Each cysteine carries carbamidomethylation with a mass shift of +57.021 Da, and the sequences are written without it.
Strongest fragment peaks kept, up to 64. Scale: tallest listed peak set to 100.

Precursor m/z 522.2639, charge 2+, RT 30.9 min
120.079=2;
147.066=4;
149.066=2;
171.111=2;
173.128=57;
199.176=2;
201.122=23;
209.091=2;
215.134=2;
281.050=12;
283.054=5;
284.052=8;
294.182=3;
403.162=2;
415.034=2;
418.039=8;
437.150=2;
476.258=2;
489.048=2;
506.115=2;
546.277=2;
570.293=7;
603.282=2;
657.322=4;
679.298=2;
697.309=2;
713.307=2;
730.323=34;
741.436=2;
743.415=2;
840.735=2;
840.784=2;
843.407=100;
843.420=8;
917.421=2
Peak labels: [(294.182, "y2+"), (570.293, "y4+"), (730.323, "y5+"), (843.407, "y6+"), (201.122, "b2+"), (603.282, "b5+"), (173.128, "a2+"), (403.162, "LCE internal"), (437.150, "CEF internal"), (120.079, "imm. F")]
Suggested sequence: SILCEFFK
Confidence: 90%
Other possibilities: SIICEFFK [10%]
Modified residues: only the fixed ones
Molecular formula: C49H74N10O13S
Theoretical neutral mass: 1042.5158 Da
Precursor error: -2.4 ppm
Share of listed intensity explained: 74%
Cleavages seen: 5 of 7
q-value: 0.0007
Precursor neutral mass: 1042.513 Da

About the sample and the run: The sample: organism: Schwanniomyces etchellsii; strain: CECT 11406; material: yeast cells. Enzyme: trypsin. The mass spectrometer used for acquisition was TripleTOF 6600+.